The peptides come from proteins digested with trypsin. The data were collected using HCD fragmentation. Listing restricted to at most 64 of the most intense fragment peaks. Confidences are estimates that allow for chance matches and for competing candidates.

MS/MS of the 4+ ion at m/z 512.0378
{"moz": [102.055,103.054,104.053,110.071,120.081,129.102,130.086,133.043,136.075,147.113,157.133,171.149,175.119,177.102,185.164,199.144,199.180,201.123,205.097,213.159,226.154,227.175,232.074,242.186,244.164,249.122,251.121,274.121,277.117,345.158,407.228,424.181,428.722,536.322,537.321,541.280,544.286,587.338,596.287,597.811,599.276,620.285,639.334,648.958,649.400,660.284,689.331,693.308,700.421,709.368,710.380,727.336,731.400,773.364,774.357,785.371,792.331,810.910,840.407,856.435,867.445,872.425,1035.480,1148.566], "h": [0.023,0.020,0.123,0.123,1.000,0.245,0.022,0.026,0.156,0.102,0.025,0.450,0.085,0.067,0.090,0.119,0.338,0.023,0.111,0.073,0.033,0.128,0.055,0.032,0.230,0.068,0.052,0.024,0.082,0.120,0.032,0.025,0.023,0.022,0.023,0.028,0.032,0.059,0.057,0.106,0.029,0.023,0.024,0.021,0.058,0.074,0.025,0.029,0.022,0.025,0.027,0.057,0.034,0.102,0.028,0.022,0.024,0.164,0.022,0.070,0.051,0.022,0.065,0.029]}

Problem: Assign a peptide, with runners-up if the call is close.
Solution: VVLLC(+57.02)ALKLYVNDHYPK 0.99

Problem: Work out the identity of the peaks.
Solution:
  110.071 H immonium
  129.102 y1-H2O
  130.086 y1-NH3
  133.043 C(cam) immonium
  136.075 Y immonium
  147.113 y1
  171.149 a2
  199.144 b2
  226.154 y2-H2O
  244.164 y2
  345.158 int. LC(+57.02)A
  407.228 y3
  544.286 y4
  773.364 y6
  810.910 y13 2+
  867.445 y14 2+
  872.425 y7
  1035.480 y8
  1148.566 y9

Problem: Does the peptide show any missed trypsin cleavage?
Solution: Yes: after K8 (1 in all).

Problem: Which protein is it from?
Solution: F-actin-capping protein subunit alpha-3 (CAPZA3, Q96KX2), residues 119 to 135.

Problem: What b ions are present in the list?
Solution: b2.